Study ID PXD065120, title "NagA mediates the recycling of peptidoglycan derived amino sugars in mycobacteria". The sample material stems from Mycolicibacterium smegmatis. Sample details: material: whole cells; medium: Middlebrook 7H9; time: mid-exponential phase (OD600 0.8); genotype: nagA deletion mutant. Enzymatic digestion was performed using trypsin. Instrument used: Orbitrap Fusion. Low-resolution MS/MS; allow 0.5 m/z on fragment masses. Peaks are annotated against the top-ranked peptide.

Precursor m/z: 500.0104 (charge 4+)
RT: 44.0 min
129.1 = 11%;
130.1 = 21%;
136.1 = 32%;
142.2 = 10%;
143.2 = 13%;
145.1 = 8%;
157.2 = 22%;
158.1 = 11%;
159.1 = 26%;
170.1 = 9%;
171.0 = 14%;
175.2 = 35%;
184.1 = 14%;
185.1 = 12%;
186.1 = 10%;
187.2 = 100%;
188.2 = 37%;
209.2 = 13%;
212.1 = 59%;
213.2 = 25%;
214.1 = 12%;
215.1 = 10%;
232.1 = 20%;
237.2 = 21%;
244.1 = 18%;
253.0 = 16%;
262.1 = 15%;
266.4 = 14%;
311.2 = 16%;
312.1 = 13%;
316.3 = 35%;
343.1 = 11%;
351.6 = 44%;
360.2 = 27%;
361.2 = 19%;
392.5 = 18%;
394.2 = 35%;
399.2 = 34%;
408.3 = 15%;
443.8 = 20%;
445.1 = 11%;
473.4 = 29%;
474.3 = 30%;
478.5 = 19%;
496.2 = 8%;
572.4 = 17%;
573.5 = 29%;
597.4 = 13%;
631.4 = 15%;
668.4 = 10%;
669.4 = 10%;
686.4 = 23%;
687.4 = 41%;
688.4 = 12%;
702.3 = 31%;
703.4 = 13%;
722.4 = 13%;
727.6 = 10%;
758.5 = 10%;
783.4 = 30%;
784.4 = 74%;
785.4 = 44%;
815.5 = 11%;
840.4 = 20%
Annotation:
262.1  y2
399.2  y3
597.4  y5
668.4  y6
783.4  y7
840.4  y8
237.2  b2
445.1  b4
631.4  b6
316.3  b6^2+
702.3  b7
351.6  b7^2+
815.5  b8
408.3  b8^2+
443.8  b9^2+
129.1  y1-H2O
130.1  y1-NH3
244.1  y2-H2O
478.5  b10-H2O^2+
209.2  a2
703.4  b7 isotope
Best candidate: VHAHADAIASALGDAVVHDK
Reliability: near certain, 99%
PTMs: none; Formula: C86H137N27O28; Calculated mass: 1996.0126 Da; Explained intensity: 30%; Bonds covered: 12 of 19; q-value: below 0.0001; Protein: Glycine dehydrogenase (decarboxylating) (gcvP, A0QYF7); Location: 369-388; Protein's organism: Mycolicibacterium smegmatis; Precursor neutral mass: 1996.012 Da